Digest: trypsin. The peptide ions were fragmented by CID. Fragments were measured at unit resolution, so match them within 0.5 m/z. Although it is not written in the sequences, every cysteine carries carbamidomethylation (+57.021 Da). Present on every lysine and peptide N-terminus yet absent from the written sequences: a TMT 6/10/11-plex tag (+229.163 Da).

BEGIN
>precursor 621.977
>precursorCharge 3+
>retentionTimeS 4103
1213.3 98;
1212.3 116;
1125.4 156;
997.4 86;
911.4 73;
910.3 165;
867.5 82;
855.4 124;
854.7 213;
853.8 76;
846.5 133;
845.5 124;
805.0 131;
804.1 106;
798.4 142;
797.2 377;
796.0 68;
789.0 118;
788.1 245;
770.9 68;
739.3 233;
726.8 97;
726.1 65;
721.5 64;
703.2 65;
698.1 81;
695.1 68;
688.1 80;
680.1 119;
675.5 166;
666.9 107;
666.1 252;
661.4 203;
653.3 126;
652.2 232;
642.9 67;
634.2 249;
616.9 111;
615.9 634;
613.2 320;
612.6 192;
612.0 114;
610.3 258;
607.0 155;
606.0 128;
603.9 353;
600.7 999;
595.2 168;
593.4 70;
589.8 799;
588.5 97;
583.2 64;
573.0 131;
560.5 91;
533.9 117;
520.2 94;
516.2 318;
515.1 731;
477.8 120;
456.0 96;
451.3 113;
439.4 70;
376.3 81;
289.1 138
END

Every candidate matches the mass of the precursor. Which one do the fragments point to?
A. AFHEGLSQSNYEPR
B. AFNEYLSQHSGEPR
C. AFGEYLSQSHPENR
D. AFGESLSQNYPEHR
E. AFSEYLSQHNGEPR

AFGEYLSQSHPENR (C).

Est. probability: 0.99
Interpreted peaks: y2 at 289.1, y8(2+) at 477.8, y4 at 515.1, y4 iso1 at 516.2, b4 at 634.2, y5 at 652.2, y5 iso1 at 653.3, b10(2+) at 675.5, y11(2+) at 680.1, y6 at 739.3, b12(2+) at 788.1, b5 at 797.2, b5 iso1 at 798.4, b13(2+) at 845.5, b6 at 910.3, b6 iso1 at 911.4, b7 at 997.4, b8 at 1125.4